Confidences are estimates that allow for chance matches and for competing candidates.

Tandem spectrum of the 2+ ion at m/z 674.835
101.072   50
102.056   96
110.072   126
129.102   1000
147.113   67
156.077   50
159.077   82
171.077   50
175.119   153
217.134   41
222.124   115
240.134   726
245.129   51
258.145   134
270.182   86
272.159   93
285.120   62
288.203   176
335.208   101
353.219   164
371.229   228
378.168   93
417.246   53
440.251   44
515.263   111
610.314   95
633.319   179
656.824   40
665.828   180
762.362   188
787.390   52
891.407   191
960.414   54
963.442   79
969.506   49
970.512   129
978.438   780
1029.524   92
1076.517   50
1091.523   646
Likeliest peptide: EKLSEESEELR, firm
Molecular formula: C55H93N15O24
Monoisotopic mass: 1347.6518 Da
Share of listed intensity explained: 60%
Neutral mass: 1347.655 Da
Termini: one end was not made by the enzyme
Peak labels:
101.072   50 = ?
102.056   96 = a1+
110.072   126 = ?
129.102   1000 = ?
147.113   67 = ?
156.077   50 = ?
159.077   82 = ?
171.077   50 = ?
175.119   153 = y1+
217.134   41 = ?
222.124   115 = ?
240.134   726 = b2-H2O+
245.129   51 = ?
258.145   134 = b2+
270.182   86 = ?
272.159   93 = ?
285.120   62 = ?
288.203   176 = y2+
335.208   101 = ?
353.219   164 = b3-H2O+
371.229   228 = b3+
378.168   93 = ?
417.246   53 = y3+
440.251   44 = b4-H2O+
515.263   111 = ?
610.314   95 = y10++
633.319   179 = y5+
656.824   40 = ?
665.828   180 = precursor-H2O++
762.362   188 = y6+
787.390   52 = ?
891.407   191 = y7+
960.414   54 = ?
963.442   79 = ?
969.506   49 = ?
970.512   129 = ?
978.438   780 = y8+
1029.524   92 = ?
1076.517   50 = ?
1091.523   646 = y9+

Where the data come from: Protease for the digest: trypsin. Mass spectrometer Q Exactive, fragmentation HCD.